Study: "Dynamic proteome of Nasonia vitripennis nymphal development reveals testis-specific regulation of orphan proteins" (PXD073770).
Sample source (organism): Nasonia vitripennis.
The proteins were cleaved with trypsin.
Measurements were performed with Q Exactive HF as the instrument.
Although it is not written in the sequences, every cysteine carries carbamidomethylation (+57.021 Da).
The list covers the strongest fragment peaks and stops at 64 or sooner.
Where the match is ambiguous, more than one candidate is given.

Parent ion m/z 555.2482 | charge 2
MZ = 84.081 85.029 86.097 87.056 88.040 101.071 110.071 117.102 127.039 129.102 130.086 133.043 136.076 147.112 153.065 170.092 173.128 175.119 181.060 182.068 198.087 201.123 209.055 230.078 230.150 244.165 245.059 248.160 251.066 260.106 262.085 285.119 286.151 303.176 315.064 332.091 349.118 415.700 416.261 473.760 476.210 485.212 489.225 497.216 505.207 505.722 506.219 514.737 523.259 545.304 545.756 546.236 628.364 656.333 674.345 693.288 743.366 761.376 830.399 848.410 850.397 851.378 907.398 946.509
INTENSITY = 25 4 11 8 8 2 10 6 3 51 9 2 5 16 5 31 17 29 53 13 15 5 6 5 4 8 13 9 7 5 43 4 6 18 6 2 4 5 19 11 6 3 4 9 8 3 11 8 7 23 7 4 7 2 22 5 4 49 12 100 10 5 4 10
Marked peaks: immonium L/I at 86.097; a(1) at 87.056; immonium Q at 101.071; y(1) at 175.119; b(2)-CH4SO at 198.087; b(2)-NH3 at 245.059; b(2) at 262.085; b(3)-CH4SO at 285.119; y(2)-NH3 at 286.151; y(2) at 303.176; b(3)-NH3 at 332.091; b(3) at 349.118; y(7)-H2O++ at 415.700; y(3) at 416.261; y(8)-H2O++ at 489.225; y(4) at 545.304; prec-H2O++ at 546.236; y(5)-H2O at 656.333; y(5) at 674.345; y(6)-H2O at 743.366; y(6) at 761.376; y(7)-H2O at 830.399; y(7) at 848.410
Possible identities: {"NM(ox)SSEELQR": "99%"}
Mods: oxidation on M2; Precursor error: -0.0 ppm; Share of listed intensity explained: 49%; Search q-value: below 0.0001; Species: Nasonia vitripennis; Residues the ladder does not order: N1-M2